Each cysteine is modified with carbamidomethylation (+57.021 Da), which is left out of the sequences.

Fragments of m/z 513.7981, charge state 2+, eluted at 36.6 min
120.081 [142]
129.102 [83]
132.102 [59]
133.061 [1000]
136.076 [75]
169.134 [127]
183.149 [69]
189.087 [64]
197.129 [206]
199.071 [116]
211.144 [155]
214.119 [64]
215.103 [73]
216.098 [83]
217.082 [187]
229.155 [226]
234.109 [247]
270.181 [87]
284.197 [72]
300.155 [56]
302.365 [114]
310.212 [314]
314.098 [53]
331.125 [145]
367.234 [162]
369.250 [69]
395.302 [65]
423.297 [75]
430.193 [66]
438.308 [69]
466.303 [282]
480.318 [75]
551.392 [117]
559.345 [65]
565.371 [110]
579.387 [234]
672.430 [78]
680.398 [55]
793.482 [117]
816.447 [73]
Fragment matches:
y1 +N 133.061
y2 +T 234.109
y8 816.447
b2 +IP 211.144
b3 +V 310.212
b4 +I 423.297
b5 +G 480.318
b6 +V 579.387
b8 +VD 793.482
y2-H2O 216.098
y2-NH3 217.082
y3-H2O 331.125
y4-H2O 430.193
a2 183.149
a4 395.302
a6 551.392
int. PV-CO 169.134
int. PV 197.129
int. VD 215.103
int. VIG 270.181
int. PVIG 367.234
int. VIGV 369.250
int. PVIGV 466.303
int. PVIGVV 565.371
Sequence: IPVIGVVDTN
ID confidence: 99%
Not ruled out: none in contention
Mods: none
Calculated mass: 1025.5757 Da
Error: +5.8 ppm
Bond coverage: 7 of 9

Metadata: Material from Legionella pneumophila was analysed. The proteins were cleaved with trypsin. MS/MS on Q Exactive, fragmentation by HCD.